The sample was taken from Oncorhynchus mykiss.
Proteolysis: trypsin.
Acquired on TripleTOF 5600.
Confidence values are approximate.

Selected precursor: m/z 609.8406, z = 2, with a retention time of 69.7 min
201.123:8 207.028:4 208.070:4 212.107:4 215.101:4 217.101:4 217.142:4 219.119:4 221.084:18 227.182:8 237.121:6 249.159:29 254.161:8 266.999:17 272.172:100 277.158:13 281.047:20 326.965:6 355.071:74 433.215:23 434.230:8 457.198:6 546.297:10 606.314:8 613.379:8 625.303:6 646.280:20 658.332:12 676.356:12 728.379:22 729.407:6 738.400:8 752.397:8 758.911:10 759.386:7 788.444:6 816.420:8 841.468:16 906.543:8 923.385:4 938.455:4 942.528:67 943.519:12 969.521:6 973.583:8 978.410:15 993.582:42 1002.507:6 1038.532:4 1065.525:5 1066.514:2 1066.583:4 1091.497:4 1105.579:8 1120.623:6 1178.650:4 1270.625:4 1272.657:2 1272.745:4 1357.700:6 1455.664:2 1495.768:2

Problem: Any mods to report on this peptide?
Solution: No, none to report.

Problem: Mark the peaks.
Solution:
272.172 → y2 +PR
613.379 → y5 +LLD
841.468 → y7 +LD
942.528 → y8 +T
1105.579 → y9 +Y
277.158 → b2 +IY
606.314 → b5 +TLD
254.161 → y2-H2O
249.159 → a2

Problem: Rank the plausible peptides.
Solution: IYTLDLLDPR
Reliability: almost certain

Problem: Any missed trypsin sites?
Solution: It has none.

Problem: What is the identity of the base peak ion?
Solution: Peak m/z 272.172 -> y2: the last 2 residues (PR), charge 1+.